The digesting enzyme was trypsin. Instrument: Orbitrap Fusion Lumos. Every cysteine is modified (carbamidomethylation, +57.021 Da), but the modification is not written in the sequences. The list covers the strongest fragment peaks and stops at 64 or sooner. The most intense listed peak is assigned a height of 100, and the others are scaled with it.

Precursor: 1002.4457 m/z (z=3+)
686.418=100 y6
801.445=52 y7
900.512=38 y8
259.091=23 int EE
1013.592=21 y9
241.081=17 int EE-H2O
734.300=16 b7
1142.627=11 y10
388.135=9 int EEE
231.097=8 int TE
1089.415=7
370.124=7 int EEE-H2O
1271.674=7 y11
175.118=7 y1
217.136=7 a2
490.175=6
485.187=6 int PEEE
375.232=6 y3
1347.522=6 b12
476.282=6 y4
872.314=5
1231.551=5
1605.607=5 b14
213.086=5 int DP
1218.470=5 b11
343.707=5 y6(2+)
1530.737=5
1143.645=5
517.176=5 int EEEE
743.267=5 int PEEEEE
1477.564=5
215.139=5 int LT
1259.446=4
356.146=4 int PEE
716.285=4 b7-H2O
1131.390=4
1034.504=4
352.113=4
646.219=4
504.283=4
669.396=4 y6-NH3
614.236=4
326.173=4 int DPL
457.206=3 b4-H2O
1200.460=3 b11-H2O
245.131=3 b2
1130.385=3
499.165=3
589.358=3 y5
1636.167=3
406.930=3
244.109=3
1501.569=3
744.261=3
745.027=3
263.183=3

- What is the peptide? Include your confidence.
    MLTESGDPEEEEEEEEELVDPLTTVR 0.99

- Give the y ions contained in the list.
  y1, y3, y4, y5, y6, y7, y8, y9, y10 and y11.

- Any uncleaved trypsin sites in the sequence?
  It has none.

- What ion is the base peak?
  At m/z 686.418: y6, corresponding to the last 6 residues (PLTTVR), charge 1+.